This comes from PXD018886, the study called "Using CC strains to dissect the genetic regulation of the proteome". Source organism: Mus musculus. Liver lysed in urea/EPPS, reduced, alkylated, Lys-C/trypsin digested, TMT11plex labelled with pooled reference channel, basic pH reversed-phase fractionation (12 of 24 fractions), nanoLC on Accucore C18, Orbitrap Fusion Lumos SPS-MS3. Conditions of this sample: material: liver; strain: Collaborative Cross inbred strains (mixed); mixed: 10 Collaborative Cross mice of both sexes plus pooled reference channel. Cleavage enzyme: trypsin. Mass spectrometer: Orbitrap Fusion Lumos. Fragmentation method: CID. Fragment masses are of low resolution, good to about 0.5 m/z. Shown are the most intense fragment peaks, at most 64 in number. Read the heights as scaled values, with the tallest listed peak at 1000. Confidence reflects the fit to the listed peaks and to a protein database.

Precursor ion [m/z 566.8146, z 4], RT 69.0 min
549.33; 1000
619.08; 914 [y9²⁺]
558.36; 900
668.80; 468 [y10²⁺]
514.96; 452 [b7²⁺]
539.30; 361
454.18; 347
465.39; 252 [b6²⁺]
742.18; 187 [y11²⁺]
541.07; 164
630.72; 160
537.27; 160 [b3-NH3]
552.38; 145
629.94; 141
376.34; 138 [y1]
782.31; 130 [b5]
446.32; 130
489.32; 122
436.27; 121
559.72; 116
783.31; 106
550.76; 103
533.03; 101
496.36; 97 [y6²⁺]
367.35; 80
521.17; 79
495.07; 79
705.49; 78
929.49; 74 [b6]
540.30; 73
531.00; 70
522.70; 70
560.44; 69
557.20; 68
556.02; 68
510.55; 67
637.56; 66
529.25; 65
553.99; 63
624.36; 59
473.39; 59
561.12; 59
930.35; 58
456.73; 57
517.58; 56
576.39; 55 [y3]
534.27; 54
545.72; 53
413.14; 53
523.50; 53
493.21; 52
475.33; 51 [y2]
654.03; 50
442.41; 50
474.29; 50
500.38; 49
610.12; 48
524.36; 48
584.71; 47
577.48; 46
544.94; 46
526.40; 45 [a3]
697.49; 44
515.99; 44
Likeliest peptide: [+229.1629]-LNPDLFVTGSYDHTVK[+229.1629]
Match confidence: confident
Modifications: a TMT 6/10/11-plex tag on the N-terminus and a TMT 6/10/11-plex tag on K16; Calculated monoisotopic mass: 2263.2254 Da; Precursor mass error: +1.7 ppm; Share of listed intensity explained: 33%; Bond coverage: 7 of 15; Protein: U3 small nucleolar RNA-associated protein 15 homolog (Utp15, Q8C7V3); Observed mass: 2263.229 Da; Residues whose order the peaks leave open: L1-L5, T8-S10, Y11-H13